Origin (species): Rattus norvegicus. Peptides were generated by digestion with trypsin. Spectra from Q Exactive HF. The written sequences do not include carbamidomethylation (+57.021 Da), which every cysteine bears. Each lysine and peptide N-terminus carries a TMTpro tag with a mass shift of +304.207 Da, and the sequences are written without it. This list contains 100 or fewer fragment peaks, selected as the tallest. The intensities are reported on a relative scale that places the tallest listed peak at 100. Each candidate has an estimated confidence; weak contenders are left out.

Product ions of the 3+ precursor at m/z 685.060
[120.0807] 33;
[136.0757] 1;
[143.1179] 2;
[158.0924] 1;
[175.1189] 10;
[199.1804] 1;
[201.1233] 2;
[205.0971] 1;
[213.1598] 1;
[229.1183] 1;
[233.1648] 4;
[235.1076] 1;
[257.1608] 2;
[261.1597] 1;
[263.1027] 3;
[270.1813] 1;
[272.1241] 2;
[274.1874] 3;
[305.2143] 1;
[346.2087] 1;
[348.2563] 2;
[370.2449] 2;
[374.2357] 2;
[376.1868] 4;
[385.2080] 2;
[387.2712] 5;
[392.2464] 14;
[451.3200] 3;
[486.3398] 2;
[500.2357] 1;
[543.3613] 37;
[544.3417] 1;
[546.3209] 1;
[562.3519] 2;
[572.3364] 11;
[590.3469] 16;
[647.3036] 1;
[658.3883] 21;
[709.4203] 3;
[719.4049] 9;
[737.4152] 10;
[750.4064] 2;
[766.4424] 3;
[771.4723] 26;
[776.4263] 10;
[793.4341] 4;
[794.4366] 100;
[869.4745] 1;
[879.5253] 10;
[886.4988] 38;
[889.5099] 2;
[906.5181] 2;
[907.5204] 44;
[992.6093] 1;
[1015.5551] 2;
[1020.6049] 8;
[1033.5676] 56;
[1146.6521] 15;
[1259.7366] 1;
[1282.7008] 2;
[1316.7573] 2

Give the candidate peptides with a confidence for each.
SPTFGLLFDIDGVLVR (0.99)

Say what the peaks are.
120.0807 -> imm F | 158.0924 -> y1-NH3 | 175.1189 -> y1 | 201.1233 -> DI-CO internal | 205.0971 -> FG internal | 213.1598 -> VL internal | 229.1183 -> DI internal | 233.1648 -> LF-CO internal | 235.1076 -> FD-CO internal | 257.1608 -> y2-NH3 | 261.1597 -> LF internal | 263.1027 -> FD internal | 270.1813 -> GVL internal | 272.1241 -> DGV internal | 274.1874 -> y2 | 305.2143 -> cleaved tag | 370.2449 -> y3-NH3 | 376.1868 -> LFD internal | 385.2080 -> IDGV internal | 387.2712 -> y3 | 392.2464 -> b1 | 486.3398 -> y4 | 543.3613 -> y5 | 562.3519 -> a3 | 572.3364 -> b3-H2O | 590.3469 -> b3 | 658.3883 -> y6 | 709.4203 -> a4 | 719.4049 -> b4-H2O | 737.4152 -> b4 | 766.4424 -> a5 | 771.4723 -> y7 | 776.4263 -> b5-H2O | 794.4366 -> b5 | 869.4745 -> y8-NH3 | 879.5253 -> a6 | 886.4988 -> y8 | 889.5099 -> b6-H2O | 907.5204 -> b6 | 992.6093 -> a7 | 1015.5551 -> y9-H2O | 1020.6049 -> b7 | 1033.5676 -> y9 | 1146.6521 -> y10 | 1259.7366 -> y11 | 1282.7008 -> b9 | 1316.7573 -> y12